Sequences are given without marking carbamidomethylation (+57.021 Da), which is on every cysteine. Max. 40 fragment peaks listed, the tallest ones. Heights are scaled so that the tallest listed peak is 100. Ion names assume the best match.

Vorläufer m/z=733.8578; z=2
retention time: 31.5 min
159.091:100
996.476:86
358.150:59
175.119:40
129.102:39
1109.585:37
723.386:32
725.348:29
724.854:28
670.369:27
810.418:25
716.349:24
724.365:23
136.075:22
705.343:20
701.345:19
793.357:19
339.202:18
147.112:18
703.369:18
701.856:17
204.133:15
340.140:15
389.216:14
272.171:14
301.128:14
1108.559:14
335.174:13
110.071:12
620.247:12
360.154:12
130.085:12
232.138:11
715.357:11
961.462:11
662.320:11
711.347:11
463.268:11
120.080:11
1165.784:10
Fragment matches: imm W 159.091, y9 996.476, b3 358.150, y1-H2O 129.102, y6 723.386, p-NH3^2 725.348, p-H2O^2 724.854, y7 810.418, imm Y 136.075, y12^2 705.343, y1 147.112, y2 204.133, b3-H2O 340.140, int PYK 389.216, int NW 301.128, y3 335.174, y1-NH3 130.085, y4 463.268
Top hit: GNWIGESPYKMGK (almost certain)
Mods: none; Error: -0.9 ppm; Backbone bonds with an ion: 9 of 12; Neutral mass: 1465.701 Da; Residues whose order the peaks leave open: N2-W3, G5-E6, P8-Y9

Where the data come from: Recorded for this sample: run type: standard. Fragmentation by HCD. No biological sample was used; the peptides were synthesised.